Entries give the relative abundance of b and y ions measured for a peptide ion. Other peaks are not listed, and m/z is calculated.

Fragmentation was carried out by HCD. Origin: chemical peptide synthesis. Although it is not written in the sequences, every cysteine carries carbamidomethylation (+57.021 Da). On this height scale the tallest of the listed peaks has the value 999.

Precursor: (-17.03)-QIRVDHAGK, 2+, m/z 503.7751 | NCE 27
147.113 200 y1
204.134 739 y2
275.171 549 y3
366.693 599 b6(2+)
381.224 30 b3
402.212 410 b7(2+)
412.230 649 y4
430.722 659 b8(2+)
480.293 20 b4
527.257 40 y5
595.320 999 b5
626.326 20 y6
732.379 529 b6
803.416 549 b7
860.437 250 b8

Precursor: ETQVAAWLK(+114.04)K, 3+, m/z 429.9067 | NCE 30
147.113 160 y1
231.098 50 b2
251.671 30 y3(2+)
344.711 130 y4(2+)
359.156 150 b3
380.229 80 y5(2+)
389.251 849 y2
415.748 50 y6(2+)
458.225 130 b4
465.282 30 y7(2+)
502.335 999 y3
529.262 80 b5
600.299 50 b6
688.414 629 y4
759.451 360 y5
830.488 220 y6
929.557 30 y7

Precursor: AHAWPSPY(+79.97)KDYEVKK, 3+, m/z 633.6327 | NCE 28
147.113 200 y1
209.103 999 b2
275.208 140 y2
280.140 599 b3
282.140 30 b5(2+)
374.276 90 y3
455.256 30 y7(2+)
466.220 260 b4
617.258 40 b10(2+)
625.297 559 y9(2+)
650.305 60 b6
666.382 130 y5
668.813 60 y10(2+)
717.339 899 y11(2+)
763.311 100 b12(2+)
781.409 90 y6
810.379 340 y12(2+)
812.845 90 b13(2+)
845.897 819 y13(2+)
990.387 40 b8
1249.586 120 y9
1433.671 30 y11

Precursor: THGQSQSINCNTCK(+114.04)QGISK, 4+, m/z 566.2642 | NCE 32
147.113 310 y1
234.145 829 y2
239.114 519 b2
256.117 150 b5(2+)
296.135 110 b3
363.662 140 b7(2+)
404.250 559 y4
424.194 470 b4
511.226 360 b5
532.309 390 y5
639.284 270 b6
655.303 549 y10(2+)
656.307 180 y16(3+)
675.314 90 y17(3+)
712.324 999 y11(2+)
726.317 649 b7
768.867 170 y12(2+)
774.447 310 y6
812.383 190 y13(2+)
934.477 400 y7
1035.525 380 y8
1149.568 240 y9
1309.599 100 y10

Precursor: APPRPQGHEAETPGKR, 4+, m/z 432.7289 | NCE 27
169.097 90 b2
175.119 20 y1
229.148 50 y4(2+)
279.672 30 y5(2+)
324.167 10 b9(3+)
342.177 20 y9(3+)
360.235 20 y3
444.233 20 y8(2+)
457.288 120 y4
485.746 20 b9(2+)
512.762 10 y9(2+)
520.606 999 y14(3+)
521.265 390 b10(2+)
552.957 170 y15(3+)
558.336 30 y5
585.786 40 b11(2+)
636.310 10 b12(2+)
653.829 30 y12(2+)
687.378 40 y6
758.416 50 y7
780.406 10 y14(2+)
887.458 30 y8

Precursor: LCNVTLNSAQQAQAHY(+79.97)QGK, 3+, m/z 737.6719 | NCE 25
204.134 10 y2
274.122 380 b2
332.193 20 y3
388.165 170 b3
487.233 150 b4
575.223 40 y4
588.281 40 b5
655.288 60 y11(2+)
698.804 100 y12(2+)
701.365 30 b6
712.281 40 y5
755.825 360 y13(2+)
783.319 40 y6
812.367 280 y14(2+)
862.891 999 y15(2+)
912.425 310 y16(2+)
969.447 859 y17(2+)
982.414 40 y8
1049.462 80 y18(2+)
1110.473 10 y9

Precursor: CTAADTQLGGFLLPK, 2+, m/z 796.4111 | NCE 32
147.113 120 y1
244.166 999 y2
262.086 420 b2
333.123 500 b3
357.250 190 y3
404.160 130 b4
470.334 70 y4
519.187 120 b5
617.402 40 y5
620.234 40 b6
674.424 70 y6
731.445 330 y7
748.293 50 b7
844.529 230 y8
972.588 110 y9
1073.635 190 y10
1122.488 30 b11
1188.662 250 y11
1235.573 20 b12
1259.699 210 y12
1330.737 230 y13
1348.657 10 b13
1431.784 10 y14

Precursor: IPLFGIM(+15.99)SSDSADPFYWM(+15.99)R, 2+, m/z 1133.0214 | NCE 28
175.119 69 y1
211.144 172 b2
322.154 69 y2
324.228 103 b3
471.297 103 b4
508.234 207 y3
528.318 207 b5
641.402 172 b6
671.297 103 y4
788.438 138 b7
875.470 34 b8
915.418 999 y6
971.411 172 y16(2+)
1027.953 69 y17(2+)
1030.445 138 y7
1076.479 344 y18(2+)
1077.529 138 b10
1188.514 138 y9
1235.598 34 b12
1303.541 69 y10
1350.625 344 b13
1390.573 69 y11
1477.605 69 y12
1624.641 69 y13
1794.746 34 y15